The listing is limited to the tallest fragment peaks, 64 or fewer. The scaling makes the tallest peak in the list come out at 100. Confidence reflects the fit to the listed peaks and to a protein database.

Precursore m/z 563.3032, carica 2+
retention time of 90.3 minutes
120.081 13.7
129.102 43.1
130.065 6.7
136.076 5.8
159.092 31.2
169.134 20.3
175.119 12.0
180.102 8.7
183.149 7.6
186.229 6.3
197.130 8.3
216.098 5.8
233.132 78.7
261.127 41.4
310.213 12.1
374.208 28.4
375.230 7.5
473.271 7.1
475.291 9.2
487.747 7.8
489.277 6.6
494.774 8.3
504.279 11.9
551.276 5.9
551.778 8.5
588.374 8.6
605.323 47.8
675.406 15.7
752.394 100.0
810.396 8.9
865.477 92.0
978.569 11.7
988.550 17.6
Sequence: M[+15.9949]LLFTEVTR (99%)
Matched intensity: 67% | Bond coverage: 7 of 8 | Organism: Mus musculus
Interpreted peaks: immonium F (120.081); y1+ (175.119); b2-CH4SO+ (197.130); a2+ (233.132); b2+ (261.127); b3-CH4SO+ (310.213); b3+ (374.208); y3+ (375.230); internal LLFT (475.291); y4+ (504.279); y5+ (605.323); y6+ (752.394); y7+ (865.477); y8+ (978.569)

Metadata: Sample organism: Mus musculus. Protease: trypsin. Fragmentation by HCD; spectra measured on Orbitrap Exploris 480.